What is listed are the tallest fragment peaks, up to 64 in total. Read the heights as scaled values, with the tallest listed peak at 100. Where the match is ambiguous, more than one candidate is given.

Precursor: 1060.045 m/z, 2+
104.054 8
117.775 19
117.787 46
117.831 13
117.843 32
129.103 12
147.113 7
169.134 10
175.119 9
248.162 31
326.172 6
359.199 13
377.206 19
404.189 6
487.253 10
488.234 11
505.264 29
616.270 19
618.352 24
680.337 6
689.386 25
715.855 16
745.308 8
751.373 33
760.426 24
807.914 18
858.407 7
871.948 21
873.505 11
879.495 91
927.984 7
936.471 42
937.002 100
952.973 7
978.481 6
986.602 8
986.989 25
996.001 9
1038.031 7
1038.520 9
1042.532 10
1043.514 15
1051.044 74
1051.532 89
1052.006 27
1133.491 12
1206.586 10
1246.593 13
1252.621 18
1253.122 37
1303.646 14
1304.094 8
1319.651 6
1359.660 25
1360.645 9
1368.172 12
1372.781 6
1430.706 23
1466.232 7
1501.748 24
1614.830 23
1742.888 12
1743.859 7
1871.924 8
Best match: MDDGKAERTELLAALQETK
Assignment confidence: 99%
Next best: n/a
Mods: none; Calculated monoisotopic mass: 2118.0627 Da; Bonds covered: 12 of 18
Interpreted peaks: 104.054: imm M | 129.103: y1-H2O | 147.113: y1 | 248.162: y2 | 359.199: y3-H2O | 377.206: y3 | 487.253: y4-H2O | 488.234: y4-NH3 | 505.264: y4 | 618.352: y5 | 680.337: b12 2+ | 689.386: y6 | 715.855: b13 2+ | 751.373: b14 2+ | 760.426: y7 | 807.914: b15 2+ | 871.948: b16 2+ | 873.505: y8 | 879.495: y16 2+ | 936.471: b17 2+ | 937.002: y17 2+ | 978.481: b18-NH3 2+ | 986.602: y9 | 986.989: b18 2+ | 1051.044: precursor-H2O 2+ | 1051.532: precursor-NH3 2+ | 1133.491: b10 | 1246.593: b11 | 1359.660: b12 | 1372.781: y12 | 1430.706: b13 | 1501.748: b14 | 1614.830: b15 | 1742.888: b16 | 1871.924: b17
Likely also present: TIQTLNELYGKIEPDNDR [z=2] - 175.119: y1 | 404.189: y3 | 616.270: y5 | 1043.514: y9 | 1206.586: y10

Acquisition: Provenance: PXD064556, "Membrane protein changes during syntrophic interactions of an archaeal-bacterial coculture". Species in the dataset: Nitratidesulfovibrio vulgaris str. Hildenborough and Methanococcus maripaludis S2. Recorded for this sample: material: whole cells; medium: CCMA medium, anaerobic, 37 °C; time: stationary phase. Digestion enzyme: trypsin. The mass spectrometer used was Orbitrap Exploris 480, with HCD as the fragmentation method.